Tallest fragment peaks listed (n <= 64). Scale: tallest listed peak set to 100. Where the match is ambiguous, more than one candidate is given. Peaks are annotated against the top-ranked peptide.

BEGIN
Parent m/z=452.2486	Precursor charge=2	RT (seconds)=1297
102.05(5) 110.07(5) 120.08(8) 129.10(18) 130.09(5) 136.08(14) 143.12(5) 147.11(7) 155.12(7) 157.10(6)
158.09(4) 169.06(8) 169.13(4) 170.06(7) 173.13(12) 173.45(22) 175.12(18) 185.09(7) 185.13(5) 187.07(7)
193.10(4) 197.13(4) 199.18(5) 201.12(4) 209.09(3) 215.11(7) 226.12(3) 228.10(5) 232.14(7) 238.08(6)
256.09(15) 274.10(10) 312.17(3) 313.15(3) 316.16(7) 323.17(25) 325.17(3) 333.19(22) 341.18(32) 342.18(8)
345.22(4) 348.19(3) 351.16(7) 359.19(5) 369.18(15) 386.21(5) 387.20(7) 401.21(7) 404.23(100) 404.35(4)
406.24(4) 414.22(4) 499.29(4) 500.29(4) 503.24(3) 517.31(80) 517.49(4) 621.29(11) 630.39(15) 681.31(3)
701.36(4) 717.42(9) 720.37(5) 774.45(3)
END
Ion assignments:
* 404.23 = y4
* 517.31 = y5
* 333.19 = y3
* 175.12 = y1
* 630.39 = y6
* 369.18 = b4-18
* 256.09 = b3-18
* 173.13 = internal-SI-28
* 274.10 = b3
* 717.42 = y7
* 169.06 = b2-18
* 387.20 = y4-17
* 187.07 = b2
* 215.11 = y2-17
* 232.14 = y2
* 316.16 = y3-17
* 185.13 = internal-IA
* 386.21 = y4-18
* 102.05 = a1
* 201.12 = internal-SI
* 158.09 = y1-17
* 500.29 = y5-17
* 499.29 = y5-18
* 774.45 = y8
Candidate: EGSIIATGR [0.99]
PTMs: none
Chemical formula: C37H66N12O14
Matched intensity: 56%
Bond coverage: 8 of 8
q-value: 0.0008
Taxon: Fusobacterium nucleatum

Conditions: Sample species: Fusobacterium nucleatum subsp. nucleatum ATCC 23726. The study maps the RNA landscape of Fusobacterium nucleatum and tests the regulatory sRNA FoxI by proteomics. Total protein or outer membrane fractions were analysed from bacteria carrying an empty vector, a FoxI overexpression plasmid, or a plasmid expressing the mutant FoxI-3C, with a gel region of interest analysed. Sample conditions: strain: ATCC 23726. The protease here was trypsin. The mass spectrometer used was Orbitrap Fusion, with HCD as the fragmentation method.